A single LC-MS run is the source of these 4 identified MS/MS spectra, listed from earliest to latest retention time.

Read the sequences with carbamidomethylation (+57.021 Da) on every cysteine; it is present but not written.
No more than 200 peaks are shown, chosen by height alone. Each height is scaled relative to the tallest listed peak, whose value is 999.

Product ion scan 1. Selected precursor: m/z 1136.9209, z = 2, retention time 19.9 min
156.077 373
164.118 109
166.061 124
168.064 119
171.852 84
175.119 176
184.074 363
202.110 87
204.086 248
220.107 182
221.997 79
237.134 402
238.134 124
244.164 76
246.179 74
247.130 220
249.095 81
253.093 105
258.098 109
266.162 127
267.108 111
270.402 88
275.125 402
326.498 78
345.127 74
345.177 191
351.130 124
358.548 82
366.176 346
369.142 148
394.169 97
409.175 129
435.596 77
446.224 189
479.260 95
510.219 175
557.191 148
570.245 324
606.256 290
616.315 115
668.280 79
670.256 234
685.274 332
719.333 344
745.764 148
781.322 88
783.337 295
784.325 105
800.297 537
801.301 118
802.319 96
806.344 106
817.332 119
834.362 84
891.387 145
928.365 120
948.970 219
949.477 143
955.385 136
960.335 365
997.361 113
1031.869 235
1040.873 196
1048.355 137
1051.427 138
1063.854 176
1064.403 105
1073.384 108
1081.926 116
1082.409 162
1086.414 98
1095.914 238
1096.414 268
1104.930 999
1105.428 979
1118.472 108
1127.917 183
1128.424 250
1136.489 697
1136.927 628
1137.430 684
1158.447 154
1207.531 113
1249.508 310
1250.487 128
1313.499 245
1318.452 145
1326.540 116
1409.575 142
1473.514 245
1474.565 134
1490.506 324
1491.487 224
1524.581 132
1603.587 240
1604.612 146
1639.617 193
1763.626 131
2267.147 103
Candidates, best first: {"KSCGHDDCPTCGDICTM(ox)DK": "99%"}
Chemical formula: C85H137N27O36S5; Monoisotopic mass: 2271.8323 Da; Backbone bonds with an ion: 11 of 18; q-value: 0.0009; Precursor neutral mass: 2271.827 Da
Peak assignments: y3-CH4SO+ at 345.177, y3+ at 409.175, y4-CH4SO+ at 446.224, y4+ at 510.219, b5+ at 570.245, y5-CH4SO+ at 606.256, y5+ at 670.256, b6+ at 685.274, b13++ at 745.764, y6+ at 783.337, b7+ at 800.297, b7+ 13C at 801.301, y7-CH4SO+ at 834.362, y8-CH4SO+ at 891.387, y8+ at 955.385, b8+ at 960.335, b17-H2O++ at 997.361, b18++ at 1063.854, precursor-CH4SO++ at 1104.930, precursor-CH4SO++ 13C at 1105.428, precursor-H2O++ at 1127.917, precursor-H2O++ 13C at 1128.424, precursor++ at 1136.927, precursor++ 13C at 1137.430, b10+ at 1158.447, y11+ at 1313.499, b11+ at 1318.452, b13+ at 1490.506, y13-CH4SO+ at 1524.581, b14+ at 1603.587, b15+ at 1763.626

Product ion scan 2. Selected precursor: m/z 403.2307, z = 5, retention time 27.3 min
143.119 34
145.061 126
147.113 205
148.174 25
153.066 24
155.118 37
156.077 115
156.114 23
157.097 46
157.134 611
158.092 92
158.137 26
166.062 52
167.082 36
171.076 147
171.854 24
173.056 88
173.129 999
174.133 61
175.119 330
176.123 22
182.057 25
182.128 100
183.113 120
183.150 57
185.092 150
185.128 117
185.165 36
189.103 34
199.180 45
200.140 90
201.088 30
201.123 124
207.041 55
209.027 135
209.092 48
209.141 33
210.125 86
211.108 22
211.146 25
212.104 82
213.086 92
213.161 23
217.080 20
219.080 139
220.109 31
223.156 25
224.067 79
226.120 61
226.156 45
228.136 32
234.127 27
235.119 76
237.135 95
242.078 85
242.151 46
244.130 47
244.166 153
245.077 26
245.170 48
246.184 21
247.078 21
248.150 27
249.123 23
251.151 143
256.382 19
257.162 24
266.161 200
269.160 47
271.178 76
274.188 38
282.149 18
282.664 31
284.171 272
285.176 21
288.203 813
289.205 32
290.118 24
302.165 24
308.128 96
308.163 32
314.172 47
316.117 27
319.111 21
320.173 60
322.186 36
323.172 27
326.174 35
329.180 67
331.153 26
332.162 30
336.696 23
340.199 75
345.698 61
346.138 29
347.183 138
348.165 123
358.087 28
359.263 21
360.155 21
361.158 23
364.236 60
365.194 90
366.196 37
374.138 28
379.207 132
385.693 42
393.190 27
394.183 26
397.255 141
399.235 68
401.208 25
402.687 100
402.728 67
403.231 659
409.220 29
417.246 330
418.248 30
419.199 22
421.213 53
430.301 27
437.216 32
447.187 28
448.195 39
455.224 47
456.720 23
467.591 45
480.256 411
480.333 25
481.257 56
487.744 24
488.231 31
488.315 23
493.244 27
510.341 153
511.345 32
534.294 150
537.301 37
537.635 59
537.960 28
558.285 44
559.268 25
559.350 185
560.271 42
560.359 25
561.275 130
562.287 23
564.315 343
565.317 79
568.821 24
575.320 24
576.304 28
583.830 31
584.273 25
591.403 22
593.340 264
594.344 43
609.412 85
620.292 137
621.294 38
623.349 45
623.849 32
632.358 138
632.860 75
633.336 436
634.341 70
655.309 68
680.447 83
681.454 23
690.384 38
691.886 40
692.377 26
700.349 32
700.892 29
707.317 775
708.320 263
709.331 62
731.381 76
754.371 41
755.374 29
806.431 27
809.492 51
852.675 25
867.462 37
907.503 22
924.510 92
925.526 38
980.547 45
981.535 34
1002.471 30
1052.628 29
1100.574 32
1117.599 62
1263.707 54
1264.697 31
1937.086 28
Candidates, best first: {"ALSIQVHPNKDEAVLLHK": "99%"}
Chemical formula: C90H150N26O26; Monoisotopic mass: 2011.1215 Da; Backbone bonds with an ion: 13 of 17; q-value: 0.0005; Precursor neutral mass: 2011.117 Da
Peak assignments: y1+ at 147.113, a2+ at 157.134, a2+ 13C at 158.137, b2+ at 185.128, a3+ at 244.166, a3+ 13C at 245.170, y2-H2O+ at 266.161, y2+ at 284.171, y2+ 13C at 285.176, y3+ at 397.255, precursor^5 at 403.231, y12+++ at 467.591, y4+ at 510.341, y4+ 13C at 511.345, y10-NH3++ at 575.320, y10++ at 583.830, y5+ at 609.412, y11-H2O++ at 623.349, y11-H2O++ 13C at 623.849, y11++ at 632.358, y11++ 13C at 632.860, y6+ at 680.447, y6+ 13C at 681.454, y12-H2O++ at 691.886, y12-NH3++ at 692.377, y12++ at 700.892, y7+ at 809.492, y8-NH3+ at 907.503, y8+ at 924.510, y9+ at 1052.628, y11+ at 1263.707

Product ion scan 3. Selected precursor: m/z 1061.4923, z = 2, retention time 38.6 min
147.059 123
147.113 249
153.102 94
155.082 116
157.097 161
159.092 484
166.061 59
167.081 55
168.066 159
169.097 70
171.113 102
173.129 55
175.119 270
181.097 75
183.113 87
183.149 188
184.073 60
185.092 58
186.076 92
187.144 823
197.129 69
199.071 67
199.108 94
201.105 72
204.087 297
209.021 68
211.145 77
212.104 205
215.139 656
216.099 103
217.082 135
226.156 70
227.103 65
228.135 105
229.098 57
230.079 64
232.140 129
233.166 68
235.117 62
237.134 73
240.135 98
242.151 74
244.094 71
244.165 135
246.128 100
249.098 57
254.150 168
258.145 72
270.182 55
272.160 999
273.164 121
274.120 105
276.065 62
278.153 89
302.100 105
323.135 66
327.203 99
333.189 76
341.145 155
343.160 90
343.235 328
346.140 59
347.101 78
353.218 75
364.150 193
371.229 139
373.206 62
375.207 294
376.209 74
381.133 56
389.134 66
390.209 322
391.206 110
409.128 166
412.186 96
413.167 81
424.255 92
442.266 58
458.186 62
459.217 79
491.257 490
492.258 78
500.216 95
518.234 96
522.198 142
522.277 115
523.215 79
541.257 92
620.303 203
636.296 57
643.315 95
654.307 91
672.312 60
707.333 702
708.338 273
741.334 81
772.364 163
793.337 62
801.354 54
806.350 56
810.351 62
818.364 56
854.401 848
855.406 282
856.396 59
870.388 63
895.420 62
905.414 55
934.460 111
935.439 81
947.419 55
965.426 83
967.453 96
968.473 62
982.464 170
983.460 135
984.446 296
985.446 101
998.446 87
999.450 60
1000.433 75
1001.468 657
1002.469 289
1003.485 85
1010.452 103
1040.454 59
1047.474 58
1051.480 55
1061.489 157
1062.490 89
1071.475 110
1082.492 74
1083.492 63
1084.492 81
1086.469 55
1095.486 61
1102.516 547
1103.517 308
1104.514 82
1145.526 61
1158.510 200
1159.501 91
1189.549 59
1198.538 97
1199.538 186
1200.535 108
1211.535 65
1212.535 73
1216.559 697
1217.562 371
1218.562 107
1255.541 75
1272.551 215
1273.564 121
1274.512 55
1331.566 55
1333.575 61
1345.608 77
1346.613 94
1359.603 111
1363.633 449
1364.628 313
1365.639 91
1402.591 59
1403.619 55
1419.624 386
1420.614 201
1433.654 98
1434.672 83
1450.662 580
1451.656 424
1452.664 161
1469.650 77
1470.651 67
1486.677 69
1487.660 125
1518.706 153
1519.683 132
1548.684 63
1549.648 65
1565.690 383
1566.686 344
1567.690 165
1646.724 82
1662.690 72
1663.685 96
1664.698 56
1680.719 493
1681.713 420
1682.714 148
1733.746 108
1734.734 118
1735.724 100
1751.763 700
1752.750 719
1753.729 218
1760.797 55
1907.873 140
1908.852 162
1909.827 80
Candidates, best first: {"TLGVADDSFNTFFSETGTGR": "99%"}
Chemical formula: C92H136N24O34; Monoisotopic mass: 2120.9651 Da; Backbone bonds with an ion: 18 of 19; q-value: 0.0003; Precursor neutral mass: 2120.970 Da
Peak assignments: int GV at 157.097, int LG at 171.113, y1+ at 175.119, a2+ at 187.144, b2-H2O+ at 197.129, int SE-H2O at 199.071, b2+ at 215.139, int NT at 216.099, int SE at 217.082, int GVA at 228.135, y2+ at 232.140, a3+ at 244.165, b3-H2O+ at 254.150, int LGV at 270.182, b3+ at 272.160, b3+ 13C at 273.164, int ADD at 302.100, y3+ at 333.189, int GVAD at 343.160, a4+ at 343.235, int FSE-H2O at 346.140, b4-H2O+ at 353.218, int FSE at 364.150, b4+ at 371.229, int ADDS at 389.134, y4+ at 390.209, b5-H2O+ at 424.255, b5+ at 442.266, y5+ at 491.257, y5+ 13C at 492.258, y6+ at 620.303, b7-H2O+ at 654.307, y7+ at 707.333, y7+ 13C at 708.338, y8+ at 854.401, y8+ 13C at 855.406, y9-NH3+ at 984.446, y9-NH3+ 13C at 985.446, y9+ at 1001.468, y9+ 13C at 1002.469, precursor++ at 1061.489, y10+ at 1102.516, y10+ 13C at 1103.517, y10+ 13C2 at 1104.514, y11-NH3+ at 1199.538, y11-NH3+ 13C at 1200.535, y11+ at 1216.559, y11+ 13C at 1217.562, y11+ 13C2 at 1218.562, y12-H2O+ at 1345.608, y12-NH3+ at 1346.613, y12+ at 1363.633, y12+ 13C at 1364.628, y12+ 13C2 at 1365.639, y13+ at 1450.662, y13+ 13C at 1451.656, y13+ 13C2 at 1452.664, y14+ at 1565.690, y14+ 13C at 1566.686, y14+ 13C2 at 1567.690, y15-H2O+ at 1662.690, y15-NH3+ at 1663.685, y15-NH3+ 13C at 1664.698, y15+ at 1680.719, y15+ 13C at 1681.713, y15+ 13C2 at 1682.714, y16-H2O+ at 1733.746, y16+ at 1751.763

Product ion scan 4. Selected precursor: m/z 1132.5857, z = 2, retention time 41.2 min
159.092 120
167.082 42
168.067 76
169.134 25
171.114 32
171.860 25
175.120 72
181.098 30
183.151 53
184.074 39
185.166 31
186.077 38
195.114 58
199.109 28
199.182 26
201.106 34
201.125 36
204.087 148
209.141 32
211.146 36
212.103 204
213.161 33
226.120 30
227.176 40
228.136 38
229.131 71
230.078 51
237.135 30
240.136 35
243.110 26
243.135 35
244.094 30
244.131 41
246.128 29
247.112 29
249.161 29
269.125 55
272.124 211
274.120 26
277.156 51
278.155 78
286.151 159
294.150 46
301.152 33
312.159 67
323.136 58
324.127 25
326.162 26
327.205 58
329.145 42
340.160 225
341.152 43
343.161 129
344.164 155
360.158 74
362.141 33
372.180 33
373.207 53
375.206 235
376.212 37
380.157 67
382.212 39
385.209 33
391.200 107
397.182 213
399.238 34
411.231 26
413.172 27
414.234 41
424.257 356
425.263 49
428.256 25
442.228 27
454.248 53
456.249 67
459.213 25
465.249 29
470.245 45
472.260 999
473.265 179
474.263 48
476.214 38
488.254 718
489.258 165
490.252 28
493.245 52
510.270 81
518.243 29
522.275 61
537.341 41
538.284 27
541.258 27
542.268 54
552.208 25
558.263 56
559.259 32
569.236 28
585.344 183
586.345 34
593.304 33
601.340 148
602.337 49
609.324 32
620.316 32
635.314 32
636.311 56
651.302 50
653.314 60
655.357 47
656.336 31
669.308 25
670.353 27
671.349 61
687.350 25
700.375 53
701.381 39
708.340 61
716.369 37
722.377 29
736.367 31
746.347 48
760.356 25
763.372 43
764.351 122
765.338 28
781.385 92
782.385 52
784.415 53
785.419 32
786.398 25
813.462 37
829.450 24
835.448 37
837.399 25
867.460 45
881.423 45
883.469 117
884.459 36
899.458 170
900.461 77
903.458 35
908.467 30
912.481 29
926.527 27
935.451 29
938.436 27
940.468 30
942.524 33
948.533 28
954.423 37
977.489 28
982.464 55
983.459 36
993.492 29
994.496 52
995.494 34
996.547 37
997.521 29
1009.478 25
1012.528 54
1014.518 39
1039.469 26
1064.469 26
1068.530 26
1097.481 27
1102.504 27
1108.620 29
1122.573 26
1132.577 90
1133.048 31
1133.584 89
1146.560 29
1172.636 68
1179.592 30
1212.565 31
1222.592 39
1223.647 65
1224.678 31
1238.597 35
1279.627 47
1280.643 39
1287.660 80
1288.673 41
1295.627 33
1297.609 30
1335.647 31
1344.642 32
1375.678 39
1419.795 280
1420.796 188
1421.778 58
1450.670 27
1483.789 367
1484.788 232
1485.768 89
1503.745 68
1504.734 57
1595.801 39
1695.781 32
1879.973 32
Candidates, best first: {"GDVLGPNQPVDM(ox)VLLDIPPMK": "98%"}
Chemical formula: C100H166N24O31S2; Monoisotopic mass: 2263.1592 Da; Backbone bonds with an ion: 14 of 20; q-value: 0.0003; Precursor neutral mass: 2263.157 Da
Peak assignments: a3+ at 244.131, int GPN at 269.125, b3+ at 272.124, y2+ at 278.155, int PNQ at 340.160, int VDM(ox) at 362.141, y3+ at 375.206, y3+ 13C at 376.212, int LGPN at 382.212, b4+ at 385.209, int GPNQ at 397.182, a5+ at 414.234, b5+ at 442.228, y4-H2O+ at 454.248, y4+ at 472.260, y4+ 13C at 473.265, int PVDM(ox)V at 558.263, y5+ at 585.344, y5+ 13C at 586.345, b7-H2O+ at 635.314, b7-NH3+ at 636.311, b7+ at 653.314, int PVDM(ox)VL at 671.349, y6+ at 700.375, y6+ 13C at 701.381, b8-H2O+ at 763.372, b8-NH3+ at 764.351, b8+ at 781.385, b8+ 13C at 782.385, y7+ at 813.462, y16-NH3++ at 903.458, y8+ at 926.527, b10+ at 977.489, y10+ at 1172.636, y11+ at 1287.660, y11+ 13C at 1288.673, y13-CH4SO+ at 1419.795, y13-CH4SO+ 13C at 1420.796, y13+ at 1483.789, y13+ 13C at 1484.788, y17+ at 1879.973

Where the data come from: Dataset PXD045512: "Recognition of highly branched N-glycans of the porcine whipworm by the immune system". Material from Trichuris suis was analysed. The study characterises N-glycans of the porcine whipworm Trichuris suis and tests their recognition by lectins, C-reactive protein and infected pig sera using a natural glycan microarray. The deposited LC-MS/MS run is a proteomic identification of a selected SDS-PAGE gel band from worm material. enzyme=trypsin. The spectra were recorded on Q Exactive.